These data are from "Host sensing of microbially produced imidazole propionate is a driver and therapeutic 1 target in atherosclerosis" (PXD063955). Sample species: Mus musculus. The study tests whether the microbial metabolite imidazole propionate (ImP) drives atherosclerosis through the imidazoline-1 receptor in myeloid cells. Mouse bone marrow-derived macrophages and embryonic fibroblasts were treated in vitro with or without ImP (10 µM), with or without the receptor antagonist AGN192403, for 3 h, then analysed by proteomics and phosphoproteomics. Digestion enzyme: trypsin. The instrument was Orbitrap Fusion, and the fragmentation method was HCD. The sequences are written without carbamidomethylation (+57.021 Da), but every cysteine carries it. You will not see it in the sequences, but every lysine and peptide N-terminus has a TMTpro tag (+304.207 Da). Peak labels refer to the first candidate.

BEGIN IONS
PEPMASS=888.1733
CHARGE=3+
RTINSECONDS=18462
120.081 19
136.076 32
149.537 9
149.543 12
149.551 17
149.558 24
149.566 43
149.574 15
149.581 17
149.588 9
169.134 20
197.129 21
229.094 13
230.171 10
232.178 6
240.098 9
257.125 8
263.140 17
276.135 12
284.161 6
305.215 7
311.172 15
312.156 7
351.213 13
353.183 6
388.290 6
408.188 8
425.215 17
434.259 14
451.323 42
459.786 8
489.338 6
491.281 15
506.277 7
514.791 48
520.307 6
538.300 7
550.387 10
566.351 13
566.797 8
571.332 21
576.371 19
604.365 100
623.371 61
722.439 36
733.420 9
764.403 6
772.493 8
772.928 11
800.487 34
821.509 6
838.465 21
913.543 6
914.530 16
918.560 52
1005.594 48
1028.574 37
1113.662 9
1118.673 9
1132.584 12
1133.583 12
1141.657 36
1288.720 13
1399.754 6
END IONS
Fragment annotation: y1 = 451.323, y2 = 566.351, y3 = 623.371, y4 = 722.439, y5 = 821.509, y6 = 918.560, y6^2 = 459.786, y7 = 1005.594, y8 = 1118.673, b1 = 434.259, b2 = 491.281, b3 = 604.365, b5 = 800.487, b6 = 914.530, b7 = 1028.574, b8 = 1141.657, b9 = 1288.720, b10-17 = 1399.754, a3 = 576.371, a5 = 772.493, a8 = 1113.662, PV-28 internal = 169.134, PV internal = 197.129, NN internal = 229.094, QQ internal = 257.125, FQ internal = 276.135, SPV internal = 284.161, PVN internal = 311.172, PVNN internal = 425.215, PVNNI internal = 538.300, immonium F = 120.081, tag ion = 305.215
Suggested sequence: EGLPVNNIFQQISPVVGDK, 0.99
Modifications: only the fixed ones; Molecular formula: C108[13C]14H198N26[15N]4O35; Precursor mass error: -0.2 ppm; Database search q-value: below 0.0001; Organism: Mus musculus; Observed mass: 2661.498 Da